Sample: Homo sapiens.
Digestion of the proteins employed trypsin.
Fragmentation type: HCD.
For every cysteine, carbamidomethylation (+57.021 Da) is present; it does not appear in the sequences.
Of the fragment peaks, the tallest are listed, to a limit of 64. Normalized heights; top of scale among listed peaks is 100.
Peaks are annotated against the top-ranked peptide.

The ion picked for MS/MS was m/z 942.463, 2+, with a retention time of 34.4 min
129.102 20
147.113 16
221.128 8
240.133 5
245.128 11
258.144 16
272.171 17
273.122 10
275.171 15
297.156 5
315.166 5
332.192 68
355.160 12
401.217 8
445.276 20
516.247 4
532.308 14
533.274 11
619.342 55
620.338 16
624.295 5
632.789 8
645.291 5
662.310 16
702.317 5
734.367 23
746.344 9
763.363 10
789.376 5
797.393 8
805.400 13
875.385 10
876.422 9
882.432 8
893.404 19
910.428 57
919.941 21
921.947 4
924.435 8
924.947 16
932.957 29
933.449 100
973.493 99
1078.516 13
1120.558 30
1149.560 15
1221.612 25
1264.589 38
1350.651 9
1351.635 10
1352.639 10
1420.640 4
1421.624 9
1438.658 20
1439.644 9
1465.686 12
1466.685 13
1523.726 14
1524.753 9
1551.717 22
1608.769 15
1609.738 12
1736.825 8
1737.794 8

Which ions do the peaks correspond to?
* 147.113 = y1 +K
* 275.171 = y2 +Q
* 332.192 = y3 +G
* 445.276 = y4 +I
* 532.308 = y5 +S
* 619.342 = y6 +S
* 734.367 = y7 +D
* 805.400 = y8 +A
* 973.493 = y10 +PA
* 1120.558 = y11 +F
* 1221.612 = y12 +T
* 1350.651 = y13 +E
* 1465.686 = y14 +D
* 797.393 = y15 2+ +K
* 1439.644 = b13
* 1609.738 = b15 +IG
* 1737.794 = b16 +Q
* 129.102 = y1-H2O
* 258.144 = y2-NH3
* 315.166 = y3-NH3
* 273.122 = b2-H2O
* 401.217 = b3-H2O
* 516.247 = b4-H2O
* 645.291 = b5-H2O
* 893.404 = b7-H2O
* 1421.624 = b13-H2O
* 933.449 = parent-H2O 2+
* 240.133 = internal PAA
* 245.128 = internal FP
* 355.160 = internal PAAD
* 1466.685 = y14 iso1

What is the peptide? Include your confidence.
(+42.01)-TFKDETFPAADSSIGQK, 90%

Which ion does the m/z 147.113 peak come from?
For m/z 147.113, the assignment is y1: the last residue (K), charge 1+.